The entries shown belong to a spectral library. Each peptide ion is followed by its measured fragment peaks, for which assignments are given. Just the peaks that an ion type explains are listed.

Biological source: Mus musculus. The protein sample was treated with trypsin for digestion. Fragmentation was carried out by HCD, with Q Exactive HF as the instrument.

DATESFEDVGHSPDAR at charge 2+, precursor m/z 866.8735
-----
  246.156 <100> <y2>
  739.347 <42> <y7>
  545.269 <25> <y5>
  838.417 <23> <y8>
  270.108 <20> <b3-H2O>
  458.236 <17> <y4>
  1082.487 <17> <y10>
  175.119 <16> <y1>
  187.071 <15> <b2>
  1316.588 <14> <y12>
  682.327 <14> <y6>
  288.119 <14> <b3>
  953.441 <14> <y9>
  231.098 <13> <int TE>
  1229.556 <11> <y11>
  213.087 <11> <int PD>
  159.076 <11> <a2>
  399.151 <10> <b4-H2O>
  486.188 <9> <b5-H2O>
  120.081 <7> <imm F>
  318.129 <5> <int TES>
  207.113 <5> <int SF-CO>
  658.795 <5> <y12 2+>
  235.108 <4> <int SF>
  1445.630 <4> <y13>
  479.179 <4> <int SFED>
  504.196 <4> <b5>
  300.119 <4> <int SPD>
  417.163 <4> <b4>
  857.872 <4> <parent-H2O 2+>
  773.838 <3> <y14 2+>
-----
Match probability: 99%